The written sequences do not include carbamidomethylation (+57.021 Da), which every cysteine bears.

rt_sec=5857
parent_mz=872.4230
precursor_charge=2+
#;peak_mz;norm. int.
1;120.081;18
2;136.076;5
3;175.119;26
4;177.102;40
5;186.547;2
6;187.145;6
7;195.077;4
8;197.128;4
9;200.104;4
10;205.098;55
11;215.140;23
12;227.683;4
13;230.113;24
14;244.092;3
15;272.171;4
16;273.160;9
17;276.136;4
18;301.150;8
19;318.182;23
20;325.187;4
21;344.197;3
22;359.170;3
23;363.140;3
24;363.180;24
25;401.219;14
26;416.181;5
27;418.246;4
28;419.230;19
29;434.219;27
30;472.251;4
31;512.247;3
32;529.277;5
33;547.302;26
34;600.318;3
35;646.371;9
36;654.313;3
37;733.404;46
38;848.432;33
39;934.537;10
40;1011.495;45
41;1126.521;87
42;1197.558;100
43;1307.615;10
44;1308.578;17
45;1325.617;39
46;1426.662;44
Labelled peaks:
120.081 F immonium
136.076 Y immonium
175.119 y1
177.102 a2
187.145 LT-CO internal
197.128 LT-H2O internal
200.104 QA internal
205.098 b2
215.140 LT internal
230.113 TQ internal
301.150 TQA internal
318.182 b3
363.180 y3
401.219 b4-H2O
416.181 TQAD internal
419.230 b4
434.219 y4
529.277 b5-H2O
547.302 y5
600.318 b6-H2O
646.371 y6
654.313 y12-H2O²⁺
733.404 y7
848.432 y8
1011.495 y9
1126.521 y10
1307.615 y12-H2O
1308.578 y12-NH3
1325.617 y12
1426.662 y13
Shortlist:
  GFLTQADYDSVLAGMR [confident]
Elemental formula: C76H118N20O25S | Monoisotopic mass: 1742.8298 Da | Precursor error: +1.0 ppm | Explained intensity: 81% | Bonds covered: 12 of 15 | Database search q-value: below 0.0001 | Protein match: Sulfate adenylyltransferase (Pden_2207, A1B455) | Position in protein: 58-73 | Protein's organism: Paracoccus denitrificans

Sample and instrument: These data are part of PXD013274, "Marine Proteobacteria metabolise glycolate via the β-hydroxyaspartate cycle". The sample was taken from Paracoccus denitrificans PD1222. Conditions of this sample: strain: PD1222; material: cells; time: mid-exponential phase; extract: SDS lysate, tryptic peptides (SP3). The digest was prepared with trypsin. Data acquired on Q Exactive.